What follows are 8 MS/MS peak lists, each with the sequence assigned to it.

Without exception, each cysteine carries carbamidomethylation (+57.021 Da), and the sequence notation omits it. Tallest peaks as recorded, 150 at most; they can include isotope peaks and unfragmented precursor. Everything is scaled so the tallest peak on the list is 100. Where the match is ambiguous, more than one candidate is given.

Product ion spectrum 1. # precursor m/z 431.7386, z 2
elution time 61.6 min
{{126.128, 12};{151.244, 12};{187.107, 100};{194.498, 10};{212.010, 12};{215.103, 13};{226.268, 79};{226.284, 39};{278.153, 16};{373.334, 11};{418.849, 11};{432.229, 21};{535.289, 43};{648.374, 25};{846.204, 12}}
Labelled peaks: [(278.153, "y2"), (535.289, "y5"), (648.374, "y6"), (215.103, "b2"), (187.107, "a2")]
Potential peptides:
#1 DVISVAMK [90%]
Modified residues: none
Chemical formula: C37H67N9O12S
Protein match: Small ribosomal subunit protein uS4c (rps4, P48270)
Organism: Chlamydomonas reinhardtii
Stretches of unproven order: D1-V2, S4-A6, M7-K8

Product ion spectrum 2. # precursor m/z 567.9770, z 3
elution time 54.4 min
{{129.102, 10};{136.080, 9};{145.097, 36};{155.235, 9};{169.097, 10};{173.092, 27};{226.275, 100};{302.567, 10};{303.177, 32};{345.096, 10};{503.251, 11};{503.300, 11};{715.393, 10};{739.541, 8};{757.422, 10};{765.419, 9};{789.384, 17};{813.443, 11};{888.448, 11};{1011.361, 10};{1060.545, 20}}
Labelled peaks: [(303.177, "y2"), (789.384, "y6"), (888.448, "y7"), (1060.545, "y9"), (765.419, "y14 2+"), (173.092, "b2"), (145.097, "a2")]
Potential peptides:
#1 TATALALTAVKNEDQR [90%]
Modified residues: none
Chemical formula: C71H124N22O26
Protein match: 60S ribosomal protein L7a (CHLRE_12g529651v5, A0A2K3D4Q4)
Organism: Chlamydomonas reinhardtii
Stretches of unproven order: T1-A2, T3-L7, T8-A9, K11-D14, Q15-R16

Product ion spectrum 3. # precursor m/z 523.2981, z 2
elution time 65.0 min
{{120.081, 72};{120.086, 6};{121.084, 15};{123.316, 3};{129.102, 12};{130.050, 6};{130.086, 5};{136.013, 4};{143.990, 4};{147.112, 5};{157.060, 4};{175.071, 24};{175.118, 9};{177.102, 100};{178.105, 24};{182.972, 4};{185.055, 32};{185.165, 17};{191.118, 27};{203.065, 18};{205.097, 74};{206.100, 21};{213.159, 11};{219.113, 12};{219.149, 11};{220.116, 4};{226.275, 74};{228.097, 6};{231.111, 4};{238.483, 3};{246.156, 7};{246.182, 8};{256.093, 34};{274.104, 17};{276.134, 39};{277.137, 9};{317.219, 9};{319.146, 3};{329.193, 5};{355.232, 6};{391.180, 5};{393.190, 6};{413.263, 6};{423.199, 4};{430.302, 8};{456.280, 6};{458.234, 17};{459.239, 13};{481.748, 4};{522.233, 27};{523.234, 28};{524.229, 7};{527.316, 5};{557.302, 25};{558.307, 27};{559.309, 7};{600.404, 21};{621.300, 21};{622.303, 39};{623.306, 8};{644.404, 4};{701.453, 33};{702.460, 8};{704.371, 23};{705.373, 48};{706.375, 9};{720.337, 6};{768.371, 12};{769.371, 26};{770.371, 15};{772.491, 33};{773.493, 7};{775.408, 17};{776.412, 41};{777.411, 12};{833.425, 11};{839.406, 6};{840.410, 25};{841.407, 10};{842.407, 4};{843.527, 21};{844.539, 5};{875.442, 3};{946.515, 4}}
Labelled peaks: [(147.112, "y1"), (246.182, "y2"), (317.219, "y3"), (430.302, "y4"), (600.404, "y6"), (701.453, "y7"), (772.491, "y8"), (843.527, "y9"), (203.065, "b2"), (274.104, "b3"), (129.102, "y1-H2O"), (130.086, "y1-NH3"), (413.263, "y9-H2O 2+"), (185.055, "b2-H2O"), (256.093, "b3-H2O"), (175.071, "a2"), (355.232, "GLLA internal"), (702.460, "y7 isotope"), (773.493, "y8 isotope")]
Potential peptides:
#1 DSAATGLLAVK [99%]
Modified residues: none
Chemical formula: C45H80N12O16
Protein match: Coatomer subunit epsilon (CHLRE_13g592450v5, A8IWB5)
Organism: Chlamydomonas reinhardtii
Stretches of unproven order: D1-S2, G6-L7

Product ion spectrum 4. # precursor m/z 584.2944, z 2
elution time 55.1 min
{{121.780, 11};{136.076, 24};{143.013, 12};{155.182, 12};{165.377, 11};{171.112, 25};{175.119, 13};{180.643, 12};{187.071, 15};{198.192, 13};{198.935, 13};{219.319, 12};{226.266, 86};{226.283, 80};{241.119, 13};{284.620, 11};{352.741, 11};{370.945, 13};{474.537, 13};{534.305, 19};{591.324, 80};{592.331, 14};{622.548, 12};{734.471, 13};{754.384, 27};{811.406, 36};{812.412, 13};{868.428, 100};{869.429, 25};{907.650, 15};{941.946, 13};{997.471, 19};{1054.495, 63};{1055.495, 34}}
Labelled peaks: [(175.119, "y1"), (534.305, "y4"), (591.324, "y5"), (754.384, "y6"), (811.406, "y7"), (868.428, "y8"), (997.471, "y9"), (1054.495, "y10"), (171.112, "b2"), (187.071, "GE internal"), (136.076, "immonium Y"), (592.331, "y5 isotope"), (812.412, "y7 isotope"), (869.429, "y8 isotope"), (1055.495, "y10 isotope")]
Potential peptides:
#1 LGEGGYGPVYR [99%]
Modified residues: none
Chemical formula: C53H78N14O16
Protein match: Uncharacterized protein (CHLRE_12g532050v5, A0A2K3D4W4)
Organism: Chlamydomonas reinhardtii
Stretches of unproven order: P8-Y10

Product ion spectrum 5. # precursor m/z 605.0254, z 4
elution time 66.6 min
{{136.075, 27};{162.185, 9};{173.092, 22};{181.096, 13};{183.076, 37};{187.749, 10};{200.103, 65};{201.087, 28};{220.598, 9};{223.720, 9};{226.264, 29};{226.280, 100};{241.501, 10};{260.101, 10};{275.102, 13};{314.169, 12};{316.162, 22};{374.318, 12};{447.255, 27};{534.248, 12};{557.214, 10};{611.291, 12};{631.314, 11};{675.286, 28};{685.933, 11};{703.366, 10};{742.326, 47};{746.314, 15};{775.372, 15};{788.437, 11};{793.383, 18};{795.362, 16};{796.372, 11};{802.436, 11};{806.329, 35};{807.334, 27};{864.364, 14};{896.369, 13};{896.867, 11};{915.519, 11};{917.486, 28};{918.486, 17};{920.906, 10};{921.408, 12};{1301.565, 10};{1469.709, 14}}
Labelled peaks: [(675.286, "y5"), (806.329, "y6"), (746.314, "y13 2+"), (896.369, "y15 2+"), (200.103, "b2"), (611.291, "y5-CH4SO"), (742.326, "y6-CH4SO"), (183.076, "b2-NH3"), (314.169, "AEL internal"), (807.334, "y6 isotope"), (896.867, "y15 2+ isotope")]
Potential peptides:
#1 AQAELLNWHGSGM(ox)SIMEM(ox)SHR [85%]
Modified residues: oxidation on M13 and oxidation on M18
Chemical formula: C100H157N31O33S3
Protein match: Phosphoserine aminotransferase (CHLRE_07g331550v5, A8IH03)
Organism: Chlamydomonas reinhardtii
Stretches of unproven order: A1-Q2, A3-L6, N7-W8, H9-I15, E17-R21

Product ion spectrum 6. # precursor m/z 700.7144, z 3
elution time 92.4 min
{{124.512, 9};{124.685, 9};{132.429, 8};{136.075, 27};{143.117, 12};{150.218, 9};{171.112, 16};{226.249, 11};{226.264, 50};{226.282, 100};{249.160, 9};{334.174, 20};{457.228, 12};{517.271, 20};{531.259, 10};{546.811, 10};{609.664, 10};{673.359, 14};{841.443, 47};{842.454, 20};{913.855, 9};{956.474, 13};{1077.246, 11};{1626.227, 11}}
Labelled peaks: [(517.271, "y5"), (673.359, "y7"), (841.443, "y9"), (956.474, "y10"), (171.112, "b2"), (334.174, "b3"), (143.117, "a2"), (457.228, "DLLD internal"), (136.075, "immonium Y"), (842.454, "y9 isotope")]
Potential peptides:
#1 VAYIDLLDIKDPAGVSPASR [90%]
Modified residues: none
Chemical formula: C94H154N24O30
Protein match: Uncharacterized protein (CHLRE_08g364100v5, A8J3X4)
Organism: Chlamydomonas reinhardtii
Stretches of unproven order: V1-A2, I4-K10, P12-A13, G14-V15, S16-R20

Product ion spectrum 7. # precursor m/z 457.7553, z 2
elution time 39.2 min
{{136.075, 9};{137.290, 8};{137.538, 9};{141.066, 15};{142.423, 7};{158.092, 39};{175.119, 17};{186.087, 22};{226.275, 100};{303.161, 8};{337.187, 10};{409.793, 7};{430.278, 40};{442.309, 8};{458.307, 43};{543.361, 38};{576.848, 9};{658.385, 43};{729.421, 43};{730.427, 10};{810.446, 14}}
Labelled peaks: [(175.119, "y1"), (430.278, "y4"), (543.361, "y5"), (658.385, "y6"), (729.421, "y7"), (186.087, "b2"), (158.092, "a2"), (730.427, "y7 isotope")]
Potential peptides:
#1 NAADIGVVR [99%]
Modified residues: none
Chemical formula: C38H67N13O13
Protein match: Pyruvate kinase (CHLRE_02g147900v5, A0A2K3E3L1)
Organism: Chlamydomonas reinhardtii
Stretches of unproven order: N1-A2, G6-V8

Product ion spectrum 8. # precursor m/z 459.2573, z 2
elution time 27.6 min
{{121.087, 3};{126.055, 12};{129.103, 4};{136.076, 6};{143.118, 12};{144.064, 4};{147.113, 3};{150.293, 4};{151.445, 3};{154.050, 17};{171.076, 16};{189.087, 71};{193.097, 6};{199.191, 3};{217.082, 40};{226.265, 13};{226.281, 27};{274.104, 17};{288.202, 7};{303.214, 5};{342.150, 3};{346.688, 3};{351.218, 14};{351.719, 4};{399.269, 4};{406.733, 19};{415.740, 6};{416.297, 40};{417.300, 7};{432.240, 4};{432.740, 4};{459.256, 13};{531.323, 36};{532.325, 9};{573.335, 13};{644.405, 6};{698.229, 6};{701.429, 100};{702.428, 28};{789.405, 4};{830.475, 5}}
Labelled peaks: [(147.113, "y1"), (303.214, "y2"), (416.297, "y3"), (531.323, "y4"), (644.405, "y5"), (701.429, "y6"), (351.218, "y6 2+"), (830.475, "y7"), (415.740, "y7 2+"), (217.082, "b2"), (274.104, "b3"), (129.103, "y1-H2O"), (399.269, "y3-NH3"), (406.733, "y7-H2O 2+"), (189.087, "a2"), (459.256, "precursor 2+"), (351.719, "y6 2+ isotope"), (417.300, "y3 isotope"), (532.325, "y4 isotope"), (702.428, "y6 isotope")]
Potential peptides:
#1 SEGIDLRK [99%]
Modified residues: none
Chemical formula: C38H68N12O14
Stretches of unproven order: none

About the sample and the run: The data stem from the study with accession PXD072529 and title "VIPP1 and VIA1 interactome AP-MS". Species listed for the study: Synechocystis sp. PCC 6803 and Chlamydomonas reinhardtii. The sample: extract: co-immunoprecipitation eluate, in-gel trypsin digest. Protease for the digest: trypsin. These are HCD spectra.